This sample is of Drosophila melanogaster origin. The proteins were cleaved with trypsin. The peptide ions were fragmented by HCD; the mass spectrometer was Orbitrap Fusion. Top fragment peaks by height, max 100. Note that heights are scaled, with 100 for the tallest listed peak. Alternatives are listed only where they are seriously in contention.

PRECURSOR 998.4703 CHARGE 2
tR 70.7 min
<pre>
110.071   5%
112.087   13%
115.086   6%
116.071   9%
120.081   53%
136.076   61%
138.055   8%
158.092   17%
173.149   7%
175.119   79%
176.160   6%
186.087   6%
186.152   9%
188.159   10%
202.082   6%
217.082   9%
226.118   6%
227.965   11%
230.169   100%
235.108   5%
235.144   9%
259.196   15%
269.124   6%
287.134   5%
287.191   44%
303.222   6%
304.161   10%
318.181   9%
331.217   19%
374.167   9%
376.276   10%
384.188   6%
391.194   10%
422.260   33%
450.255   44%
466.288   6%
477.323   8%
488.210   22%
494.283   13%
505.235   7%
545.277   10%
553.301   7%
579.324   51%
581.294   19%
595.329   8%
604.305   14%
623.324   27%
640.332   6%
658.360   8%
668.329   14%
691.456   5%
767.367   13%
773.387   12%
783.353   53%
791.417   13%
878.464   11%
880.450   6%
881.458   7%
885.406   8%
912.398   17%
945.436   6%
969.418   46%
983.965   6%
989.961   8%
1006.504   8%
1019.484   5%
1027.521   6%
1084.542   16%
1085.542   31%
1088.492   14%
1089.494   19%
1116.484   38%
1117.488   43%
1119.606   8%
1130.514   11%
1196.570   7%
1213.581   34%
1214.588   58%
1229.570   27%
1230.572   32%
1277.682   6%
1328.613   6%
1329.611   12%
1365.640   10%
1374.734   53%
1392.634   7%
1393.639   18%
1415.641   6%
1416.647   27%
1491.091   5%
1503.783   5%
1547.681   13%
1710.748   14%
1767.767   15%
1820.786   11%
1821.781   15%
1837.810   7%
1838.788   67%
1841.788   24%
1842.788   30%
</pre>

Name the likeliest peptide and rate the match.
[TMT6plex]-GYMSDEGFLYVNSER (confidence 99%)

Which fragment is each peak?
112.087 -> imm R-NH3, 120.081 -> imm F, 136.076 -> imm Y, 158.092 -> y1-NH3, 175.119 -> y1, 202.082 -> int(NS), 217.082 -> int(SE), 230.169 -> cleaved tag, 259.196 -> a1, 287.134 -> y2-NH3, 287.191 -> b1, 304.161 -> y2, 318.181 -> int(GFL), 374.167 -> y3-NH3, 391.194 -> y3, 422.260 -> a2, 450.255 -> b2, 488.210 -> y4-NH3, 505.235 -> y4, 553.301 -> a3, 581.294 -> b3, 604.305 -> y5, 640.332 -> a4, 668.329 -> b4, 767.367 -> y6, 783.353 -> b5, 880.450 -> y7, 912.398 -> b6, 969.418 -> b7, 989.961 -> precursor-NH3++, 1027.521 -> y8, 1084.542 -> y9, 1088.492 -> a8, 1116.484 -> b8, 1117.488 -> b8 isotope, 1213.581 -> y10, 1229.570 -> b9, 1230.572 -> b9 isotope, 1328.613 -> y11, 1392.634 -> b10, 1415.641 -> y12

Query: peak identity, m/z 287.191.
m/z 287.191 is assigned as b1, that is, the first residue (G), charge 1+.